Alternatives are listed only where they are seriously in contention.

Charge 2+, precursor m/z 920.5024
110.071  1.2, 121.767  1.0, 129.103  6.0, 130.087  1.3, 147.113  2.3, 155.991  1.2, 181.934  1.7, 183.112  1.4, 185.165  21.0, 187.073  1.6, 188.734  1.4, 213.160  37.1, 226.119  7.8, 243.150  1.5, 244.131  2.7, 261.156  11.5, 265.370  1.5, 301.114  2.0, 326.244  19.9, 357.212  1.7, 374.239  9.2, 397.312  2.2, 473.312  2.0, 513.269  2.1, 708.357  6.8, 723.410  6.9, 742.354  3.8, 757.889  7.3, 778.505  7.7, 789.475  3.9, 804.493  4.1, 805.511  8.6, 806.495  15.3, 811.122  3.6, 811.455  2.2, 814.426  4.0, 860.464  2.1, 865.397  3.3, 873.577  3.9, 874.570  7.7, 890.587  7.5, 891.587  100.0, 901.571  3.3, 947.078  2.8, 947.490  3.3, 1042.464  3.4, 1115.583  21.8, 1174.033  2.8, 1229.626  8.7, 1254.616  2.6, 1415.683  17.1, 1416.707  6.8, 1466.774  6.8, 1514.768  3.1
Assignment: VILVGENPASHSYVLNK
Confidence: high
Elemental formula: C83H134N22O25
Precursor mass error: +0.7 ppm
Cleavages seen: 12 of 16
Protein match: Bifunctional methylenetetrahydrofolate dehydrogenase/cyclohydrolase, mitochondrial (MTHFD2, P13995)
Position in protein: 72-88
Species: Homo sapiens
Precursor neutral mass: 1838.990 Da
Annotation: 110.071 is imm. H | 129.103 is y1-H2O | 130.087 is y1-NH3 | 147.113 is y1 | 185.165 is a2 | 187.073 is int GE | 213.160 is b2 | 244.131 is y2-NH3 | 261.156 is y2 | 301.114 is int GEN | 326.244 is b3 | 357.212 is y3-NH3 | 374.239 is y3 | 473.312 is y4 | 708.357 is y13²⁺ | 723.410 is y6 | 757.889 is y14²⁺ | 814.426 is y15²⁺ | 860.464 is y7 | 947.490 is y8 | 1115.583 is y10 | 1229.626 is y11 | 1415.683 is y13 | 1466.774 is b14 | 1514.768 is y14

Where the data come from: This one is from Homo sapiens. Note that fragmentation was by HCD.